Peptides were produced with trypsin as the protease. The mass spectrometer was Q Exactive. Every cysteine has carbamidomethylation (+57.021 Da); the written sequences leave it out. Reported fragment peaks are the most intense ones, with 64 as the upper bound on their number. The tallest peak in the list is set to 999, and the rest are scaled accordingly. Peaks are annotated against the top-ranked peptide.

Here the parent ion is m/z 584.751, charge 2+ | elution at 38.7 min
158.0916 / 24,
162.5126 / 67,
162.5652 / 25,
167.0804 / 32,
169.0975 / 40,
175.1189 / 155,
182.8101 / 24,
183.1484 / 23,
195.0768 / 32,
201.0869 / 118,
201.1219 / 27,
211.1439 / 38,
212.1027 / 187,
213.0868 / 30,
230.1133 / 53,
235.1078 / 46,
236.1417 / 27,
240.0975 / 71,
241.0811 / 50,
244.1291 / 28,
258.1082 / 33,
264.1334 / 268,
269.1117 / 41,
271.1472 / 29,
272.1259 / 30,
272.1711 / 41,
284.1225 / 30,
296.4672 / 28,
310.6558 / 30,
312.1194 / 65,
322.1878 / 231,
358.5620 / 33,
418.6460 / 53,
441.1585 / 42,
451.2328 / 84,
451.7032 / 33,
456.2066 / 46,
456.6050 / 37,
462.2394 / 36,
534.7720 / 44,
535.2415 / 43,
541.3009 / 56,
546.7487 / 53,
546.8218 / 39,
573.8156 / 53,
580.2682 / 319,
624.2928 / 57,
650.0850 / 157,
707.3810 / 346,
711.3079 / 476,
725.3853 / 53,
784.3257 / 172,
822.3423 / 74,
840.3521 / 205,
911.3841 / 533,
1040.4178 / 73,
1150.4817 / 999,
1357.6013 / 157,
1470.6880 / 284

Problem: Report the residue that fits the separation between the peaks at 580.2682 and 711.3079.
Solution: A residue mass of 131.0405, that of methionine (M), matches the observed gap of 131.0397.

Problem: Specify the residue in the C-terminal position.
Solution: Residue: arginine (R).

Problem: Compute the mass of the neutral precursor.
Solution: Neutral mass = 2 × (m/z − 1.00728) = 1167.487 Da.

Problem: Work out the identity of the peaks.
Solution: 911.3841 y7, 711.3079 y5, 580.2682 y4, 322.1878 y2, 840.3521 y6, 175.1189 y1, 451.2328 y3, 822.3423 y6-H2O, 1040.4178 y8, 240.0975 b2-H2O, 312.1194 b3-NH3, 230.1133 a2, 241.0811 b2-NH3, 456.2066 y7^2, 441.1585 b4-NH3, 258.1082 b2, 158.0916 y1-NH3

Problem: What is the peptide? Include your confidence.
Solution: QEAEMEEFR - firm, 99%